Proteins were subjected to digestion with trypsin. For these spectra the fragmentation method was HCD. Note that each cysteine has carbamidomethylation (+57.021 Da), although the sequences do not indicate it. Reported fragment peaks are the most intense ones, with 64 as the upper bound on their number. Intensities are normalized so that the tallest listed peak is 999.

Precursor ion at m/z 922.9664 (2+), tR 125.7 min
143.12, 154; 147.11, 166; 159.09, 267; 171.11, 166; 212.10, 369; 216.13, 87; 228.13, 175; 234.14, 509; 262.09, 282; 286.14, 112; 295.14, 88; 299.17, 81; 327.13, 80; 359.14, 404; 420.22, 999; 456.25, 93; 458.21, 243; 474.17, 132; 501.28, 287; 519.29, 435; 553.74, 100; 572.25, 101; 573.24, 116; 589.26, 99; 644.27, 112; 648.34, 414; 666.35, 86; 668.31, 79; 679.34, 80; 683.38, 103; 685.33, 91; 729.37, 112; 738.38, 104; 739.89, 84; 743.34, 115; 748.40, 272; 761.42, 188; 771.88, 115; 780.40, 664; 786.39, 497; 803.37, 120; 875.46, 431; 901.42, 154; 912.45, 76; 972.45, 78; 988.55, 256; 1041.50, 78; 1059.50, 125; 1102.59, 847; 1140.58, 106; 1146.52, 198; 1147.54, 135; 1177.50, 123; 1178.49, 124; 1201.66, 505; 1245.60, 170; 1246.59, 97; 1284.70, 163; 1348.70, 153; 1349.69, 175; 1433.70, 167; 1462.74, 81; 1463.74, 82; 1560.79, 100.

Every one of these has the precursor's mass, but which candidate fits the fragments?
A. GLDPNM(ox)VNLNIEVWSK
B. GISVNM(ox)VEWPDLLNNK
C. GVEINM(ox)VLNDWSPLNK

A

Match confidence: almost certain, 99%
Matched peaks: 147.11: y1; 234.14: y2; 420.22: y3; 519.29: y4; 648.34: y5; 761.42: y6; 875.46: y7; 988.55: y8; 1102.59: y9; 1201.66: y10; 1348.70: y11; 1462.74: y12; 780.40: y13^2+; 171.11: b2; 286.14: b3; 644.27: b6; 743.34: b7; 216.13: y2-H2O; 501.28: y4-H2O; 1284.70: y11-CH4SO; 748.40: y13-CH4SO^2+; 771.88: y13-NH3^2+; 679.34: b7-CH4SO; 143.12: a2; 212.10: PN internal; 228.13: NL internal; 262.09: NM(ox) internal; 327.13: DPN internal; 359.14: PNM(ox) internal; 456.25: NIEV internal; 458.21: PNM(ox)V internal; 474.17: DPNM(ox) internal; 572.25: PNM(ox)VN internal; 685.33: PNM(ox)VNL internal; 159.09: immonium W; 1463.74: y12 iso1